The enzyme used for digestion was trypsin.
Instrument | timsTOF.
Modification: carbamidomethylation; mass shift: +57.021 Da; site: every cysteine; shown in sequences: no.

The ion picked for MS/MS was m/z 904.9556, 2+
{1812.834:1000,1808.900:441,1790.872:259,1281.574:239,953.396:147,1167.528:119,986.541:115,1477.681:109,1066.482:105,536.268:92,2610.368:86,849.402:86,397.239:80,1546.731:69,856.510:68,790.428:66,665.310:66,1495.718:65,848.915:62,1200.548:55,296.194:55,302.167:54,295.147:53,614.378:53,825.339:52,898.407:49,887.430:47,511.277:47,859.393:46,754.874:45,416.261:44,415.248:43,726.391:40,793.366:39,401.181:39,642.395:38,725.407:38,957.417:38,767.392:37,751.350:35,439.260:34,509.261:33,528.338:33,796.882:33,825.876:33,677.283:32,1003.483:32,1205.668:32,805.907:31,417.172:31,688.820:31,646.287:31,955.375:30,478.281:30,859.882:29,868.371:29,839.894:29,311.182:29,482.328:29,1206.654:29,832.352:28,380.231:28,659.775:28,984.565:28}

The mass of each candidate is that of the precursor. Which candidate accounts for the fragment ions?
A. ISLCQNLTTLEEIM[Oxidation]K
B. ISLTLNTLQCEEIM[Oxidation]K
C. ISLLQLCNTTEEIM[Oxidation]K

Best fit: B
Matched ions (b and y): 3 for A, 12 for B and 3 for C.

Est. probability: 99%
Ions assigned:
mz,ion
1808.90,prec
1281.57,y10
953.40,y7
1167.53,y9
1477.68,y12-H2O
1066.48,y8
536.27,y4
397.24,b4-H2O
856.51,b8
665.31,y5
1495.72,y12
296.19,b3-H2O
302.17,int. SLT
825.34,y6
415.25,b4
726.39,b7-NH3
725.41,b7-H2O
528.34,b5
688.82,y11-H2O^2
839.89,y14-NH3^2
984.57,b9